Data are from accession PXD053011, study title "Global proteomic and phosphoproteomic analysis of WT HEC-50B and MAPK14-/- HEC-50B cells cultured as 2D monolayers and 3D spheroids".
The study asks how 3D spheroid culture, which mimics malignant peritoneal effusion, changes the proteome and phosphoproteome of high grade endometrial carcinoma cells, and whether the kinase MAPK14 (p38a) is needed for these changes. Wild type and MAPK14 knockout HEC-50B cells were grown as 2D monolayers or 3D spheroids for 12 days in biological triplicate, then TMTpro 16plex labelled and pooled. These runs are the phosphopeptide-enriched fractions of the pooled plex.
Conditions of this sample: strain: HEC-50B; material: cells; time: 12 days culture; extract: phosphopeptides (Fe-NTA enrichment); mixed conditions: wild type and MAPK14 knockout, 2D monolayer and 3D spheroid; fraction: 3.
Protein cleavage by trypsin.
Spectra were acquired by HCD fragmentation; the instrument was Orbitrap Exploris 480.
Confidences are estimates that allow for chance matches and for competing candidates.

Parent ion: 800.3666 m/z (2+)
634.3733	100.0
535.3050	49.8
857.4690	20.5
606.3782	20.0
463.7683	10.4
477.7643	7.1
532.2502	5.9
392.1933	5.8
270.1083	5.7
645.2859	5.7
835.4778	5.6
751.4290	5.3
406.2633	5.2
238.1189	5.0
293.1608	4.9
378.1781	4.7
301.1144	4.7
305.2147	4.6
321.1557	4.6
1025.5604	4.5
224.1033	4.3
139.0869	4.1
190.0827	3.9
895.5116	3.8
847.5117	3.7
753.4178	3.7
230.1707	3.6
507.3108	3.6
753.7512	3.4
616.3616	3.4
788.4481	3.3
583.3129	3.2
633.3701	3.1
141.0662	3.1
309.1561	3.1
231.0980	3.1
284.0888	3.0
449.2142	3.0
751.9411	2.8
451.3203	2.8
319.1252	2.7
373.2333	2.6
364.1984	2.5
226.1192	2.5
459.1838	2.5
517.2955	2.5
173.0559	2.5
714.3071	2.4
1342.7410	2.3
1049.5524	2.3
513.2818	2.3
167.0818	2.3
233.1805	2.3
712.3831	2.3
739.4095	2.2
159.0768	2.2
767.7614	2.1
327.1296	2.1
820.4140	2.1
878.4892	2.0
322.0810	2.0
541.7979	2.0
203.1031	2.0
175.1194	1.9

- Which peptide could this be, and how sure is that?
  (tmtpro)-TEVPGS(ph)PAGTEGN 99%

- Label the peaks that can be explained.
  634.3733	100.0 [b3]
535.3050	49.8 [b2]
857.4690	20.5 [b6-H3PO4]
606.3782	20.0 [a3]
463.7683	10.4 [?]
477.7643	7.1 [?]
532.2502	5.9 [?]
392.1933	5.8 [?]
270.1083	5.7 [?]
645.2859	5.7 [y7]
835.4778	5.6 [?]
751.4290	5.3 [?]
406.2633	5.2 [b1]
238.1189	5.0 [?]
293.1608	4.9 [?]
378.1781	4.7 [?]
301.1144	4.7 [y3-H2O]
305.2147	4.6 [cleaved tag]
321.1557	4.6 [?]
1025.5604	4.5 [b8-H3PO4]
224.1033	4.3 [?]
139.0869	4.1 [?]
190.0827	3.9 [y2]
895.5116	3.8 [?]
847.5117	3.7 [?]
753.4178	3.7 [?]
230.1707	3.6 [?]
507.3108	3.6 [a2]
753.7512	3.4 [?]
616.3616	3.4 [b3-H2O]
788.4481	3.3 [b5]
583.3129	3.2 [?]
633.3701	3.1 [?]
141.0662	3.1 [internal GT-H2O]
309.1561	3.1 [?]
231.0980	3.1 [internal TE]
284.0888	3.0 [?]
449.2142	3.0 [?]
751.9411	2.8 [?]
451.3203	2.8 [?]
319.1252	2.7 [y3]
373.2333	2.6 [?]
364.1984	2.5 [?]
226.1192	2.5 [internal PAG]
459.1838	2.5 [y5-H2O]
517.2955	2.5 [b2-H2O]
173.0559	2.5 [y2-NH3]
714.3071	2.4 [y8-H3PO4]
1342.7410	2.3 [?]
1049.5524	2.3 [?]
513.2818	2.3 [?]
167.0818	2.3 [?]
233.1805	2.3 [?]
712.3831	2.3 [?]
739.4095	2.2 [?]
159.0768	2.2 [internal GT]
767.7614	2.1 [?]
327.1296	2.1 [?]
820.4140	2.1 [?]
878.4892	2.0 [?]
322.0810	2.0 [internal PGS(ph)]
541.7979	2.0 [?]
203.1031	2.0 [internal TE-CO]
175.1194	1.9 [?]

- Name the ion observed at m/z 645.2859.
  Assignment for m/z 645.2859: y7, i.e. the last 7 residues (PAGTEGN), charge 1+.

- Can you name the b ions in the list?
  b1, b2, b3 and b5.

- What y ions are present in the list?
  y2, y3 and y7.